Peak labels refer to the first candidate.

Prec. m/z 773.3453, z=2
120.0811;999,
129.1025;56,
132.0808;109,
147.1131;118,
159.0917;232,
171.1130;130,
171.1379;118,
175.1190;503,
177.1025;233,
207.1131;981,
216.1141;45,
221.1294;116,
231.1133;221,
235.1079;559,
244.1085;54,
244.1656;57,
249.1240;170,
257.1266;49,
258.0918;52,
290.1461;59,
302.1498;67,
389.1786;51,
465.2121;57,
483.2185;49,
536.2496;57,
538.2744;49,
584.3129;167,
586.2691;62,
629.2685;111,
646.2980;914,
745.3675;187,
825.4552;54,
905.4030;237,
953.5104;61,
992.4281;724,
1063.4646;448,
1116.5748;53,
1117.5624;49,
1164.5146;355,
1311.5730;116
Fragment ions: 120.0811 (immonium F) | 175.1190 (y1) | 207.1131 (a2) | 221.1294 (FT-CO internal) | 231.1133 (FT-H2O internal) | 235.1079 (b2) | 249.1240 (FT internal) | 258.0918 (PC(+57.02) internal) | 290.1461 (y2) | 465.2121 (b4-H2O) | 536.2496 (b5-H2O) | 629.2685 (y5-NH3) | 646.2980 (y5) | 745.3675 (y6) | 905.4030 (y7) | 992.4281 (y8) | 1063.4646 (y9) | 1164.5146 (y10) | 1311.5730 (y11)
Putative peptide: SFFTASC(+57.02)VPC(+57.02)VDR
Confidence: 0.99
Modified residues: carbamidomethylation on C7 and carbamidomethylation on C10; Chemical formula: C66H100N18O21S2; Monoisotopic mass: 1544.6752 Da; Precursor mass error: +0.6 ppm; Bonds covered: 9 of 12; Measured neutral mass: 1544.676 Da; Stretches of unproven order: S1-F2, P9-V11

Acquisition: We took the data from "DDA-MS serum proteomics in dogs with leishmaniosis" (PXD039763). Sample species: Canis lupus familiaris. Protein digestion was performed with trypsin. The peptides were measured on Q Exactive.